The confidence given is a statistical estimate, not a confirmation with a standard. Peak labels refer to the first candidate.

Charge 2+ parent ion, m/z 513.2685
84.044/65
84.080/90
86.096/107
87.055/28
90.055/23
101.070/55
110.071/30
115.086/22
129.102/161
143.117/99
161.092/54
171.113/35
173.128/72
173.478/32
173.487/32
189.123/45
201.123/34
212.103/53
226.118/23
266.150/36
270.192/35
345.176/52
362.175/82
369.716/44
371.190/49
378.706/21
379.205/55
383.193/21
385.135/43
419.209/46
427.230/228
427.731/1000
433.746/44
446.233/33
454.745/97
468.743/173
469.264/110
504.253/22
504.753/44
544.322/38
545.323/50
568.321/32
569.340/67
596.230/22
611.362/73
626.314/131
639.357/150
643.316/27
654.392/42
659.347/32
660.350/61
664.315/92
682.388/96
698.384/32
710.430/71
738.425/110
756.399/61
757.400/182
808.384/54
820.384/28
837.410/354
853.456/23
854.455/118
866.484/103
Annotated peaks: 90.055 (y1 +A), 189.123 (y2 +V), 626.314 (b6), 837.410 (b8 +PN), 419.209 (b8++), 468.743 (b9++ +V), 171.113 (y2-H2O), 383.193 (y4-NH3), 820.384 (b8-NH3), 504.753 (p-NH3++), 84.080 (imm. K-NH3), 86.096 (imm. L/I), 87.055 (imm. N)
Hits:
- KLGPDDPNVA, strong
PTMs: none; Chemical formula: C44H72N12O16; Share of listed intensity explained: 21%; Cleavages seen: 3 of 9; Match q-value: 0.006; Protein match: Kinesin light chain 1 (KLC1, Q07866); Location: 372-381; Species: Homo sapiens; Order not shown by the fragments: K1-D6, P7-N8
Probable second peptide in the scan: RLPGSGAVQAA (2+), giving 161.092 (y2), 270.192 (b2), 568.321 (b6), 639.357 (b7), 738.425 (b8), 866.484 (b9)

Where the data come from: Sample species: Homo sapiens. Sample conditions: run type: fraction series; strain: SK-N-MC expressing HLA-A*02:01; material: cells; health: Ewing sarcoma; treatment: interferon gamma; dose: 100 IU/mL; time: 24 h; extract: HLA class I peptides (bb7.2 immunoprecipitation); fraction: 1. Peptides analyzed as is, no protease digest. Spectra from Orbitrap Fusion, fragmentation method HCD.